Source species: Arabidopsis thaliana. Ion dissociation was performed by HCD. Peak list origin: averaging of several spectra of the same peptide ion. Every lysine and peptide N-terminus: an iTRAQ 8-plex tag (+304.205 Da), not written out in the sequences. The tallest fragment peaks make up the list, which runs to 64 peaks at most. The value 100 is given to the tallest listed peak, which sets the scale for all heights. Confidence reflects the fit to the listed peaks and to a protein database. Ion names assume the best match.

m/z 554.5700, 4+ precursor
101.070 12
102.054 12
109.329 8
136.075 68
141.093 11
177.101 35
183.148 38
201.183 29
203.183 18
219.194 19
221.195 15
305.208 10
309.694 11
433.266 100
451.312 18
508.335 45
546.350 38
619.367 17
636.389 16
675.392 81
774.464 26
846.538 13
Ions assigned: y1 +K (451.312); y2 +G (508.335); y3 +Q (636.389); y5 +PL (846.538); b1 +Q (433.266); b2 +I (546.350); b3 +E (675.392); b4 +V (774.464); y3-17 (619.367); immonium Q (101.070); immonium E (102.054); immonium Y (136.075); intact tag (305.208)
Candidate sequences:
1) QIEVLGFYDPLQGK: secure, 99%
Chemical formula: C89[13C]14H163N23[15N]2O28
Protein match: Small ribosomal subunit protein bS16cy (RPS16-1, O65686)
Residues: 33-46
Organism: Arabidopsis thaliana